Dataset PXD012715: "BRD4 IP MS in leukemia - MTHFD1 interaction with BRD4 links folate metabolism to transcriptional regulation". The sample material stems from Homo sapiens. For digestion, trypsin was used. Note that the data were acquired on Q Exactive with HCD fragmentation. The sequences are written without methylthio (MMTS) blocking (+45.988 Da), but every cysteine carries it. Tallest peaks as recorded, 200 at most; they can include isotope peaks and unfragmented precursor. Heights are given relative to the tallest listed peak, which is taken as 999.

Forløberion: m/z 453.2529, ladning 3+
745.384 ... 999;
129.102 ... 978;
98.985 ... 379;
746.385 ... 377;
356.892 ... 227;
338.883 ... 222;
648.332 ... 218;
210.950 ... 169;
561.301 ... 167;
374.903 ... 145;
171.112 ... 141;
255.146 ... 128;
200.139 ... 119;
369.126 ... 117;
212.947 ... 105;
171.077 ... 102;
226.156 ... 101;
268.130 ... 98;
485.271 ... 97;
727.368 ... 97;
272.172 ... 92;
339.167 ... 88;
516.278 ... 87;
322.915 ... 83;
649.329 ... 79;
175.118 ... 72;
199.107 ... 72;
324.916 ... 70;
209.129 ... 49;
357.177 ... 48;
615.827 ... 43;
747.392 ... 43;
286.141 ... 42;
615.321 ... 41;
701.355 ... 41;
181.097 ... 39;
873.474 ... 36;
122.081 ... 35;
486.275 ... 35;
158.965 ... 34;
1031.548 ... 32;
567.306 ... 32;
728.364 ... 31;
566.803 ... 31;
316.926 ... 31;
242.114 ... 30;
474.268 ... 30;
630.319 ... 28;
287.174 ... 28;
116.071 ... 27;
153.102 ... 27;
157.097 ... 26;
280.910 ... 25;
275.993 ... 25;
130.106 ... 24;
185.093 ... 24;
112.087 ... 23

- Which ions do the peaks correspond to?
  {"745.384": "y7", "746.385": "y7 13C", "648.332": "y6", "561.301": "y5", "255.146": "y2-NH3", "226.156": "b2", "268.130": "PTS-H2O internal", "485.271": "b5", "727.368": "y7-H2O", "272.172": "y2", "516.278": "y10++", "649.329": "y6 13C", "175.118": "y1", "199.107": "b4-NH3++", "209.129": "b2-NH3", "357.177": "PTSA internal", "615.827": "y12++ 13C", "747.392": "y7 13C2", "286.141": "PTS internal", "615.321": "y12++", "873.474": "y8", "486.275": "b5 13C", "1031.548": "y10", "567.306": "y11++ 13C", "566.803": "y11++", "474.268": "y4", "630.319": "y6-H2O", "287.174": "SAK internal", "112.087": "Imm-R-NH3"}

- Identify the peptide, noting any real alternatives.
  KPTSAKPSSTTPR, probability 99%